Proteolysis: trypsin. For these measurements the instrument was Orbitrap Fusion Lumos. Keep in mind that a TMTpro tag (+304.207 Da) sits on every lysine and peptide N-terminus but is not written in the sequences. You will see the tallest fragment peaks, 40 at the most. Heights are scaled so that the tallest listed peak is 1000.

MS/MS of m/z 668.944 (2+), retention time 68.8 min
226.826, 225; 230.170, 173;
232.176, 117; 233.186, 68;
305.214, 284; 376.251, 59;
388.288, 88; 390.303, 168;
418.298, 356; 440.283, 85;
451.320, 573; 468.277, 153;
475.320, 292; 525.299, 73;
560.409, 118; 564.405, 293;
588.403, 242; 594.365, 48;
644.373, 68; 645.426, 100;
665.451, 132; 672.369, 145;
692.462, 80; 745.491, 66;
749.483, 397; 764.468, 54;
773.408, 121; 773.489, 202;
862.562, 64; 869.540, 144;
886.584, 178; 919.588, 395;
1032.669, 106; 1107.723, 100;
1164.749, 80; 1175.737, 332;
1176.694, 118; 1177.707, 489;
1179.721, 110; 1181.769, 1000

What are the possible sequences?
LGIGQLK [99%]

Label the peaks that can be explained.
mz,ion
305.214,tag ion
390.303,a1
418.298,b1
451.320,y1
475.320,b2
560.409,a3
564.405,y2
588.403,b3
645.426,b4
692.462,y3
745.491,a5
749.483,y4
773.489,b5
862.562,y5
869.540,b6-17
919.588,y6

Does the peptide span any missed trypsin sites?
It has none.

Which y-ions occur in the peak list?
y1, y2, y3, y4, y5 and y6.

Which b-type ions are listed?
b1, b2, b3, b4 and b5.

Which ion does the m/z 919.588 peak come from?
The signal at m/z 919.588 is annotated y6: the last 6 residues (GIGQLK), charge 1+.